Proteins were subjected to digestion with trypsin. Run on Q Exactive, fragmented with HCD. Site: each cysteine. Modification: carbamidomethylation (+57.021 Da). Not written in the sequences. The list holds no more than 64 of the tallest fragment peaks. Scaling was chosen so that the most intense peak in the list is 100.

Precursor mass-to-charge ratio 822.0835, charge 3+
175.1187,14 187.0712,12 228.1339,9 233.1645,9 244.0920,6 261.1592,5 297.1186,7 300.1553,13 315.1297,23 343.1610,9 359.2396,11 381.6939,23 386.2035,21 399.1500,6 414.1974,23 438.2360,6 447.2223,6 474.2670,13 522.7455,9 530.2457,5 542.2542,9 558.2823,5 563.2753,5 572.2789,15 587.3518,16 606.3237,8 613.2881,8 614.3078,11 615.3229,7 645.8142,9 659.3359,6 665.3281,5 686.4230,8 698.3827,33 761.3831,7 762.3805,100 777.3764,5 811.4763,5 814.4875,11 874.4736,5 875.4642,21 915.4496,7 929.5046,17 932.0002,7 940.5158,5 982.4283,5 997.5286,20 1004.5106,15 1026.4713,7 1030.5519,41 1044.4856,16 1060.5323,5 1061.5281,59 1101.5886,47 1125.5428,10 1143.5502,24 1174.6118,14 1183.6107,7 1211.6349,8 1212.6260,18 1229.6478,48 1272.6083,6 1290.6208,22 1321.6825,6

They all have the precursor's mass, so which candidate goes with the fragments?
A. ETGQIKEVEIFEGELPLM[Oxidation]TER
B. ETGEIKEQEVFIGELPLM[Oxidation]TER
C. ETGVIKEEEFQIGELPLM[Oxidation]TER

ETGEIKEQEVFIGELPLM[Oxidation]TER, listed as B. b and y ions that find a matching peak: 8 for A, 18 for B and 11 for C.

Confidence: 99%
Fragment annotation: 175.1187 y1; 187.0712 internal-GE; 233.1645 internal-FI-CO; 261.1592 internal-FI; 300.1553 internal-GEI; 381.6939 y6++; 386.2035 internal-KEQ; 399.1500 b4-H2O; 438.2360 y7++; 447.2223 internal-FIGE; 522.7455 b9++; 530.2457 b5; 563.2753 b10-H2O++; 572.2789 b10++; 645.8142 b11++; 665.3281 y5; 698.3827 y6-CH4SO; 762.3805 y6; 875.4642 y7; 915.4496 b8; 997.5286 y9-CH4SO; 1004.5106 y8; 1026.4713 b9-H2O; 1044.4856 b9; 1061.5281 y9; 1125.5428 b10-H2O; 1143.5502 b10; 1174.6118 y10; 1272.6083 b11-H2O; 1290.6208 b11; 1321.6825 y11